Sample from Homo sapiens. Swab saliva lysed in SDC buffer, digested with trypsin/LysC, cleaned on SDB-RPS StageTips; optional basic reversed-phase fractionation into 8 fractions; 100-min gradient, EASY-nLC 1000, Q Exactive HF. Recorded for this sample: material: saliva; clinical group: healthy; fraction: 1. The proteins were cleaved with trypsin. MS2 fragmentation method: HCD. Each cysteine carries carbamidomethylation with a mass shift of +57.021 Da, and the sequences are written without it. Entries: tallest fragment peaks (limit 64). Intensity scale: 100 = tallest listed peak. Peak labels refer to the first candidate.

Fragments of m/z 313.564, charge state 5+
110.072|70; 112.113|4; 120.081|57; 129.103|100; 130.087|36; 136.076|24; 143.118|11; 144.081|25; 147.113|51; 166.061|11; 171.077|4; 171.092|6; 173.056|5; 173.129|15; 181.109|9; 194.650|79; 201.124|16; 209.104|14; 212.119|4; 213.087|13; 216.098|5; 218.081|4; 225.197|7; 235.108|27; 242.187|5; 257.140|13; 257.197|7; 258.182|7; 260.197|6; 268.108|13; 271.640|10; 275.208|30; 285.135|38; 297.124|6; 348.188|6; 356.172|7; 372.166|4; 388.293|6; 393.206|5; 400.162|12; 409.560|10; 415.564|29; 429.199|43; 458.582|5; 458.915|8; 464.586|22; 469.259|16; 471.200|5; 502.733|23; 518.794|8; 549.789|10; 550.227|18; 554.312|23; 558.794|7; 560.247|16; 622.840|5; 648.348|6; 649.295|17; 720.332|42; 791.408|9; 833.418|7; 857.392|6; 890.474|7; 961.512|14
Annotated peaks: 129.103 y1-18 | 194.650 y3^2 | 110.072 imm(H) | 120.081 imm(F) | 147.113 y1 | 285.135 int. FH | 130.087 y1-17 | 275.208 y2 | 415.564 y10^3 | 136.076 imm(Y) | 554.312 y9^2 | 464.586 y11^3 | 550.227 int. YRDD | 469.259 y7^2 | 209.104 int. HA | 257.140 int. FH-28 | 400.162 int. N(deam)FH | 181.109 int. HA-28 | 518.794 y8^2 | 258.182 y2-17 | 356.172 int. FHA | 257.197 y2-18 | 388.293 y3 | 471.200 int. N(deam)FHA | 242.187 int. LK | 173.056 b2 | 622.840 y10^2
Suggested sequence: GN(deam)FHAVYRDDLKK (secure)
Elemental formula: C70H106N20O21
Calculated monoisotopic mass: 1562.7841 Da
Matched intensity: 62%
Bonds covered: 8 of 12
Protein match: Protein S100-A8 (S100A8, P05109)
Residues: 24-36
Neutral mass: 1562.784 Da
Stretches of unproven order: G1-N2, Y7-D10